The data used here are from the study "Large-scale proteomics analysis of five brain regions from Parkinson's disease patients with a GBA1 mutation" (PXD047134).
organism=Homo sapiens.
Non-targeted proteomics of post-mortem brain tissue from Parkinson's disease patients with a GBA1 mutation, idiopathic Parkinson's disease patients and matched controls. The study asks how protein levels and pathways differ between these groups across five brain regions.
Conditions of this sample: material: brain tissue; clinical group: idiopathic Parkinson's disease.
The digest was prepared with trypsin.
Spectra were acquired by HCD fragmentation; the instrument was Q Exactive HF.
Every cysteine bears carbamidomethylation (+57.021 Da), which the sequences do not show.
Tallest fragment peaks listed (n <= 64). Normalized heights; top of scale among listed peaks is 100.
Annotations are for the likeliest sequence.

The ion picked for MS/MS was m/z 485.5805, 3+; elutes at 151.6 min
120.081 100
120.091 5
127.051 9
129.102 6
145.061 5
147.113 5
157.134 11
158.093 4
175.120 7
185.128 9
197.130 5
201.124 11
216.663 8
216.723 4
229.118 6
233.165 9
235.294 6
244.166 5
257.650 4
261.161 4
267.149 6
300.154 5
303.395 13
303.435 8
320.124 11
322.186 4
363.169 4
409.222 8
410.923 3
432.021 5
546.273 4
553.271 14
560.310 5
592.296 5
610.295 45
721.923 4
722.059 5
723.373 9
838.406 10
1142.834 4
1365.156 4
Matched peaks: 175.120 (y1), 322.186 (y2), 409.222 (y3), 553.271 (y5), 610.295 (y6), 723.373 (y7), 838.406 (y8), 320.124 (b3), 158.093 (y1-NH3), 145.061 (a2), 157.134 (internal-IA-CO), 185.128 (internal-IA), 201.124 (internal-LD-CO), 229.118 (internal-LD), 233.165 (internal-FI-CO), 261.161 (internal-FI), 300.154 (internal-ALD), 120.081 (Imm-F)
Proposed sequence: GDFIALDLGGSSFR [confident, 99%]
PTMs: none
Theoretical neutral mass: 1453.7201 Da
Backbone bonds with an ion: 8 of 13
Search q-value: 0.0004
Protein match: Hexokinase-1 (HK1, P19367)
Location: 78-91
Precursor neutral mass: 1453.720 Da
Order not fixed by the main ion series: G1-F3, I4-L6, G10-S11